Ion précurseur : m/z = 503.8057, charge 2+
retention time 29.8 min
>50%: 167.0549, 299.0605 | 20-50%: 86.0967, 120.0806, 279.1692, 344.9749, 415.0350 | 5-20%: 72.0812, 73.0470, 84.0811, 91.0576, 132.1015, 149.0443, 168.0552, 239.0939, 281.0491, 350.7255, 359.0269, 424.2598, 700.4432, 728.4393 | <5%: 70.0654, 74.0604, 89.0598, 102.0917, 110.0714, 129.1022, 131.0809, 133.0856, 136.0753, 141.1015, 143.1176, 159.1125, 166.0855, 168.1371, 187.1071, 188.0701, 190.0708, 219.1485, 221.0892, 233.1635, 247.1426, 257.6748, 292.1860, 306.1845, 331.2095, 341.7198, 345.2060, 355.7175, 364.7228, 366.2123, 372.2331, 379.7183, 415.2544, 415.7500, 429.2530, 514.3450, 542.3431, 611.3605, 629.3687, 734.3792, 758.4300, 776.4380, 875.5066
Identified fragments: 132.1015 [y1 +L] | 279.1692 [y2 +F] | 372.2331 [b3 +RSK] | 429.2530 [b4 +G] | 542.3431 [b5 +L] | 629.3687 [b6 +S] | 728.4393 [b7 +V] | 364.7228 [b7^2] | 875.5066 [b8 +F] | 611.3605 [b6-18] | 306.1845 [b6-18^2] | 355.7175 [b7-18^2] | 514.3450 [a5] | 700.4432 [a7] | 72.0812 [immonium V] | 84.0811 [immonium K-17] | 86.0967 [immonium L/I] | 120.0806 [immonium F]
Plausible peptides:
- RSKGLSVFL: 95%
Chemical formula: C46H79N13O12 | Calculated monoisotopic mass: 1005.5971 Da | Mass error: -0.3 ppm | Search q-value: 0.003 | Protein match: Transmembrane glycoprotein NMB (GPNMB, Q14956) | Protein positions: 537-545 | Organism: Homo sapiens | Order not fixed by the main ion series: R1-K3

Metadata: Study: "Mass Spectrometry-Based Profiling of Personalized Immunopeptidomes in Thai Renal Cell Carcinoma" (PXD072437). The analysed material came from Homo sapiens. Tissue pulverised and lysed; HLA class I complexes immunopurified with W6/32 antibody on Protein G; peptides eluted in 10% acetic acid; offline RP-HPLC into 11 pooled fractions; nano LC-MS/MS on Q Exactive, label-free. These peptides were analyzed without prior protease digestion. These spectra were measured on Q Exactive HF.